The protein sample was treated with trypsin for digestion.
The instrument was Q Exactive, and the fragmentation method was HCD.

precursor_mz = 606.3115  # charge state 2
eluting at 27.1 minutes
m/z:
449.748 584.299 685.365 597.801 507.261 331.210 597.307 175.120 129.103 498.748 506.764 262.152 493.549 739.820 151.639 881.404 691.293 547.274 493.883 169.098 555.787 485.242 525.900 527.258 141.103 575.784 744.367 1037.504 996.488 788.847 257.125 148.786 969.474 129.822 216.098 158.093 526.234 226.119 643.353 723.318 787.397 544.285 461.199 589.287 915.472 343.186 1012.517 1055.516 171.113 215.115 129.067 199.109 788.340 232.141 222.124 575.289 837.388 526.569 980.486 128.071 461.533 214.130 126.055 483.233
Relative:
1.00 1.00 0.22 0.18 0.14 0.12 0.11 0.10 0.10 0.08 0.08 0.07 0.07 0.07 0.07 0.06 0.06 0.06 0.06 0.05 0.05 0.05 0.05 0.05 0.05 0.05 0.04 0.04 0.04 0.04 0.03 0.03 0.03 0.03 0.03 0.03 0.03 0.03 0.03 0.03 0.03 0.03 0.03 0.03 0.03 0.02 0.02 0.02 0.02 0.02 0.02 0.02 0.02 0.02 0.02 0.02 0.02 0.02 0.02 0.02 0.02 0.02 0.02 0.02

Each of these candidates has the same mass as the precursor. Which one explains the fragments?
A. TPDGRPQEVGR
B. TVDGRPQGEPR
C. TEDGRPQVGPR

A, namely TPDGRPQEVGR.

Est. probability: 0.99
Peaks accounted for: 158.093 [y1-NH3], 171.113 [a2], 175.120 [y1], 199.109 [b2], 214.130 [y2-H2O], 215.115 [y2-NH3], 226.119 [int. PQ], 232.141 [y2], 331.210 [y3], 343.186 [y6(2+)], 449.748 [y8(2+)], 498.748 [y9-NH3(2+)], 507.261 [y9(2+)], 527.258 [b5], 547.274 [y10-NH3(2+)], 555.787 [y10(2+)], 597.307 [parent-H2O(2+)], 597.801 [parent-NH3(2+)], 685.365 [y6], 980.486 [b9], 996.488 [y9-NH3], 1037.504 [b10]